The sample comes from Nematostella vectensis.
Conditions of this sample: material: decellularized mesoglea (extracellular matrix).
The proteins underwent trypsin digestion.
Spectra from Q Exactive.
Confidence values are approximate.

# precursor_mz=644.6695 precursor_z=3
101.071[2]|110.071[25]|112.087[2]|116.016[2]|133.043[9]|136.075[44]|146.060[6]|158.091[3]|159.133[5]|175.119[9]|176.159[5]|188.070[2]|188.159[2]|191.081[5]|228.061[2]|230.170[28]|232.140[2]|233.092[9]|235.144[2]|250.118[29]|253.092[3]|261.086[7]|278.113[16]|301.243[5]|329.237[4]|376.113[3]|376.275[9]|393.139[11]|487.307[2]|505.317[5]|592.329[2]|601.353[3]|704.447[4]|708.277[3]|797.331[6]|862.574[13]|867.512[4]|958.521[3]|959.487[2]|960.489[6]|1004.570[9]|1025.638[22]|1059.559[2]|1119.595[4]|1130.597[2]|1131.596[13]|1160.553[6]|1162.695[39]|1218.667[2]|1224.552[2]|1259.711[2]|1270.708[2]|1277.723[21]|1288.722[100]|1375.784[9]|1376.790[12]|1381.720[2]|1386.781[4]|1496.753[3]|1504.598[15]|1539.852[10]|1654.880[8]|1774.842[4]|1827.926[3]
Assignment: NYDYVDHYK[+229.1629]EK[+229.1629]
How sure: 99%
Formula: C83[13C]8H132N18[15N]2O26
Share of listed intensity explained: 51%
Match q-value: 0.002
Protein match: Uncharacterized protein (NEMVEDRAFT_v1g238064, A7RGF1)
Location: 314-324
Stretches of unproven order: N1-Y2
Peak annotations: Imm-H (110.071), Imm-Y (136.075), intact tag (230.170), a2 (250.118), internal DH (253.092), b2-17 (261.086), b2 (278.113), b3-17 (376.113), y1 (376.275), b3 (393.139), y2-18 (487.307), y2 (505.317), y3 (862.574), y4 (1025.638), y5 (1162.695), y6-18 (1259.711), y6 (1277.723), y7 (1376.790), y8 (1539.852), y9 (1654.880)